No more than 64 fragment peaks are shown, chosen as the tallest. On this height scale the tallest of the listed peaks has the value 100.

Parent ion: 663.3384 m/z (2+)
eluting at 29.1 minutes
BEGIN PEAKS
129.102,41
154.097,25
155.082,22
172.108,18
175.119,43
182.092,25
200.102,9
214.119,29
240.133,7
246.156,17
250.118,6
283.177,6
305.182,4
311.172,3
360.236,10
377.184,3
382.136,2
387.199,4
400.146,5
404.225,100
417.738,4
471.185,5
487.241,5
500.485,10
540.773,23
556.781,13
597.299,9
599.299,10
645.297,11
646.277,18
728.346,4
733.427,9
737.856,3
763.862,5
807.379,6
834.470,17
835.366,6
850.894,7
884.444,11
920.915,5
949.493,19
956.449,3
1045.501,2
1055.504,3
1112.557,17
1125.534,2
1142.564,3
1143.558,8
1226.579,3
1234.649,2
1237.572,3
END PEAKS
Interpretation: VNYDTTESKLR (99%)
Mods: none
Mass error: -0.0 ppm
Bond coverage: 5 of 10
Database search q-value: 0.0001
Taxon: Mus musculus
Order not shown by the fragments: V1-N2, T6-L10
Ion assignments: 175.119 is y1; 733.427 is y6; 834.470 is y7; 417.738 is y7(2+); 949.493 is y8; 1112.557 is y9; 556.781 is y9(2+); 214.119 is b2; 377.184 is b3

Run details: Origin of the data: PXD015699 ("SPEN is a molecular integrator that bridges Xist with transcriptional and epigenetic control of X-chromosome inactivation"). Origin (species): Mus musculus. For digestion, trypsin was used. Acquisition details: instrument Q Exactive HF-X, fragmentation HCD.